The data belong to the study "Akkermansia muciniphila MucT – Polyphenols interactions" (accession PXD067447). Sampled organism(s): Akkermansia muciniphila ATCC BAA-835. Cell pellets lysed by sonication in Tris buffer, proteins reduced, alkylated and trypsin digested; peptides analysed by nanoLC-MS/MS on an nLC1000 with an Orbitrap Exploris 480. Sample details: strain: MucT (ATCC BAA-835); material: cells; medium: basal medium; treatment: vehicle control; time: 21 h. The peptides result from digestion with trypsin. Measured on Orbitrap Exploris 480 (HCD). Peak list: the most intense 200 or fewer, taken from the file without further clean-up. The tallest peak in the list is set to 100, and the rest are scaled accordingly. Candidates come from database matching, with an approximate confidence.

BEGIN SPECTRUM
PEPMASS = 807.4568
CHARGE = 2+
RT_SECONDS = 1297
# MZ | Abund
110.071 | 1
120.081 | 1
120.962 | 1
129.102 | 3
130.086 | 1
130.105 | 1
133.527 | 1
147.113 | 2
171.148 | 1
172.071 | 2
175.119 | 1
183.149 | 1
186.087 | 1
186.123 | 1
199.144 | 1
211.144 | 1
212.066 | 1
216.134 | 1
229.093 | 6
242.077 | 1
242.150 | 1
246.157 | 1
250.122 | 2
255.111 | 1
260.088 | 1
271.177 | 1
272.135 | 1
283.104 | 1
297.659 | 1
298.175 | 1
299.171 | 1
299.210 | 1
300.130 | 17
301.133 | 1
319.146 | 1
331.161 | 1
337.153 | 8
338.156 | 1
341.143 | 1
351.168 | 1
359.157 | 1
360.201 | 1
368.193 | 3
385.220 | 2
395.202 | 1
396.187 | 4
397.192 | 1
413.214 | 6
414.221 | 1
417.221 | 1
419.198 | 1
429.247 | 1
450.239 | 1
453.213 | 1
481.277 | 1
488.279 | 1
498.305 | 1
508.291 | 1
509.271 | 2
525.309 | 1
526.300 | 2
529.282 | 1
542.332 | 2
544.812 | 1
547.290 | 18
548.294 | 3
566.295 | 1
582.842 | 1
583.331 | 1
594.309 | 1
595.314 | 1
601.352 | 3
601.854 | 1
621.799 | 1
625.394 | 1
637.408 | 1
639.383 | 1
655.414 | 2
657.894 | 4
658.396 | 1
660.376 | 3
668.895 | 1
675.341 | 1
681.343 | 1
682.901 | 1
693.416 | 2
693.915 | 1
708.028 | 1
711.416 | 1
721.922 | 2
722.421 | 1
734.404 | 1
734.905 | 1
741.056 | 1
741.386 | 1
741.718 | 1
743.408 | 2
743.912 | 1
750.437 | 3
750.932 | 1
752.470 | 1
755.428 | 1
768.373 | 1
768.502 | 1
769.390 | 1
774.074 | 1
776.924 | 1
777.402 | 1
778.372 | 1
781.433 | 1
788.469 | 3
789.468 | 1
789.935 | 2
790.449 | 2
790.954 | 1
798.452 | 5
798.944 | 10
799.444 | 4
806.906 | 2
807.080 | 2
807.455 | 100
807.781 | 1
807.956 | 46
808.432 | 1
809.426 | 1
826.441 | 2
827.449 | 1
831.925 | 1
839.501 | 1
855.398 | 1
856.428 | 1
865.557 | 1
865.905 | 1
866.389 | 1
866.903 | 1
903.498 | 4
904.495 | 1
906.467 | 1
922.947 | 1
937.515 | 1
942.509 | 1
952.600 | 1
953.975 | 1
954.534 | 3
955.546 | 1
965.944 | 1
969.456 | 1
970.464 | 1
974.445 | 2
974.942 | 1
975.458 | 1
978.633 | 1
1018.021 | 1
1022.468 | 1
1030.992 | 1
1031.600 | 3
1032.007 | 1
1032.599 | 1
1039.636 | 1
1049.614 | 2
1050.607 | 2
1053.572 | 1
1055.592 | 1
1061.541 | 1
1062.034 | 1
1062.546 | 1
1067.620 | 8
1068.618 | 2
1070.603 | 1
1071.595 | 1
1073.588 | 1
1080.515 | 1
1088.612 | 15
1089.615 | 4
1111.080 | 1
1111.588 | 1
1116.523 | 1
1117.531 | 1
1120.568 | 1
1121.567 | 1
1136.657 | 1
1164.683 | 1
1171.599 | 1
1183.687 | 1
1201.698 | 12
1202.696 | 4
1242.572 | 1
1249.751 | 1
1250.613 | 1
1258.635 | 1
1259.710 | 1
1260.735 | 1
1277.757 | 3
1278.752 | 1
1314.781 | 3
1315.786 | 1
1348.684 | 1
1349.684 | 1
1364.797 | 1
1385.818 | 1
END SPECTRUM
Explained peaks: 147.11 y1 +K | 250.12 y2 +C | 337.15 y3 +S | 450.24 y4 +I | 547.29 y5 +P | 660.38 y6 +L | 788.47 y7 +K | 903.50 y8 +D | 1031.60 y9 +K | 1088.61 y10 +G | 544.81 y10²⁺ | 1201.70 y11 +L | 601.35 y11²⁺ | 1314.78 y12 +I | 657.89 y12²⁺ | 1385.82 y13 +A | 693.42 y13²⁺ | 721.92 y14²⁺ +G | 750.44 y15²⁺ +G | 172.07 b2 +NG | 229.09 b3 +G | 300.13 b4 +A | 413.21 b5 +I | 526.30 b6 +L | 711.42 b8 +GK | 826.44 b9 +D | 954.53 b10 +K | 1067.62 b11 +L | 1164.68 b12 +P | 582.84 b12²⁺ | 1277.76 b13 +I | 639.38 b13²⁺ | 1364.80 b14 +S | 682.90 b14²⁺ | 734.40 b15²⁺ +C | 129.10 y1-H2O | 130.09 y1-NH3 | 319.15 y3-H2O | 529.28 y5-H2O | 1070.60 y10-H2O | 1183.69 y11-H2O | 212.07 b3-NH3 | 283.10 b4-NH3 | 395.20 b5-H2O | 396.19 b5-NH3 | 508.29 b6-H2O | 509.27 b6-NH3 | 566.30 b7-NH3 | 937.52 b10-NH3 | 1049.61 b11-H2O | 525.31 b11-H2O²⁺ | 1260.74 b13-NH3 | 272.14 a4 | 385.22 a5 | 498.31 a6 | 798.45 p-H2O²⁺ | 798.94 p-NH3²⁺ | 807.46 p²⁺ | 183.15 int. LP-CO | 186.09 int. GGA | 186.12 int. GK | 211.14 int. LP | 242.15 int. GAI | 298.18 int. PIS | 299.17 int. GGAI | 299.21 int. LGK | 429.25 int. GKDK | 130.11 y1-H2O iso1 | 301.13 b4 iso1 | 338.16 y3 iso1 | 397.19 b5-NH3 iso1 | 414.22 b5 iso1 | 548.29 y5 iso1 | 601.85 y11²⁺ iso1 | 658.40 y12²⁺ iso1 | 693.92 y13²⁺ iso1 | 722.42 y14²⁺ iso1 | 734.91 b15²⁺ iso1 | 750.93 y15²⁺ iso1 | 789.47 y7 iso1 | 799.44 p-NH3²⁺ iso1 | 807.96 p²⁺ iso1 | 827.45 b9 iso1 | 904.50 y8 iso1 | 1032.60 y9 iso1 | 1068.62 b11 iso1 | 1089.62 y10 iso1 | 1202.70 y11 iso1 | 1278.75 b13 iso1 | 1315.79 y12 iso1
Candidates:
  NGGAILGKDKLPISCK	99%
Modifications: none | Precursor mass error: +1.2 ppm | Matched intensity: 81% | Cleavages seen: 15 of 15 | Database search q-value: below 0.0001 | Protein: Band 7 protein (Amuc_1175, B2URB5) | Position in protein: 91-106 | Organism: Akkermansia muciniphila
Probably co-isolated: DGSVICIGKGNEEFNSSSPHGAGR [z=3] - 175.12 y1 | 260.09 b3 | 359.16 b4 | 360.20 y4 | 594.31 y6 | 681.34 y7 | 768.37 y8 | 969.46 y10 | 1116.52 y11